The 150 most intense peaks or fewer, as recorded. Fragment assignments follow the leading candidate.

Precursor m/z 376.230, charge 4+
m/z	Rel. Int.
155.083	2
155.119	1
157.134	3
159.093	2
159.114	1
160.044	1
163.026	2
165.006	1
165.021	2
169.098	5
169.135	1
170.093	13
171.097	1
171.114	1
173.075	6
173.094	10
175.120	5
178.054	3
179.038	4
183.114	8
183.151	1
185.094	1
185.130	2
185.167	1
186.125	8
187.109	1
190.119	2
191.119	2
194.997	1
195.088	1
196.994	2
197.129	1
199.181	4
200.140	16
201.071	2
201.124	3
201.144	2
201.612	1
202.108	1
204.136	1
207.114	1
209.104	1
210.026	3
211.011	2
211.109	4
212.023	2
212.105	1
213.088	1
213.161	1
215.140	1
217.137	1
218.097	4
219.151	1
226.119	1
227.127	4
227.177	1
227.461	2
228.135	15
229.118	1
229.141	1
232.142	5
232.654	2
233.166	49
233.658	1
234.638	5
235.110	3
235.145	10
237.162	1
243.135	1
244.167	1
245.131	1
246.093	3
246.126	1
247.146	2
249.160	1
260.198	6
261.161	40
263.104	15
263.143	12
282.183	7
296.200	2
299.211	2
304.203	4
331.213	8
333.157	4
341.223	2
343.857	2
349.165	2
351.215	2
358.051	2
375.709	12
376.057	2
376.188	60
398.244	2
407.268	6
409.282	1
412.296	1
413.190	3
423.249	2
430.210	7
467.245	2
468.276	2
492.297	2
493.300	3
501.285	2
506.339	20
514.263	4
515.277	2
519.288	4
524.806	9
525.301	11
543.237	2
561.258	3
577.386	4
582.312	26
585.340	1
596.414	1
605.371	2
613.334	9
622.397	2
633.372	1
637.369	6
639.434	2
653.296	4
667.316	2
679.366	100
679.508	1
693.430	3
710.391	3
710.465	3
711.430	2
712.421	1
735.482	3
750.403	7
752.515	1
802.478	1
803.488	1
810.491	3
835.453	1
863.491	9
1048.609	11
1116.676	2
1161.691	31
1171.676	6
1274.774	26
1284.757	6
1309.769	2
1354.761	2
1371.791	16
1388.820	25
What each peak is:
175.120 → y1 +R
232.142 → y2 +G
331.213 → y3 +V
234.638 → y4^2 +H
582.312 → y6 +GG
679.366 → y7 +P
227.127 → y7^3
750.403 → y8 +A
863.491 → y9 +L
1048.609 → y10 +K(cam)
524.806 → y10^2
1161.691 → y11 +L
1274.774 → y12 +I
1388.820 → y13 +N
228.135 → b2 +LN
341.223 → b3 +I
1371.791 → y13-NH3
211.109 → b2-NH3
622.397 → b5-NH3
735.482 → b6-NH3
1309.769 → b13-H2O
200.140 → a2
155.083 → int PG
157.134 → int LA-CO
169.098 → int AP
185.130 → int LA
195.088 → int GH
199.181 → int IL-CO
212.105 → int PGG
226.119 → int APG
227.177 → int IL
282.183 → int LAP
299.211 → int LK(cam)
349.165 → int PGGH
412.296 → int ILK(cam)
201.144 → a2 M+1
227.461 → y7^3 M+1
229.141 → b2 M+1
Assignment: LNILK(cam)LAPGGHVGR, probability 0.90
Modified residues: carbamidomethylation on K5; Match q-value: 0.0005; Taxon: Homo sapiens; Observed mass: 1500.891 Da

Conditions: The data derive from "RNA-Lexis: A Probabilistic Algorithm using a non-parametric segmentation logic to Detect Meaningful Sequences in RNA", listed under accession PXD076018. The biological source of the sample is Homo sapiens. Enzymatic digestion was performed using trypsin. MS instrument: Orbitrap Exploris 480. Processing: isotope clusters collapsed and converted to charge 1; other peaks left as measured.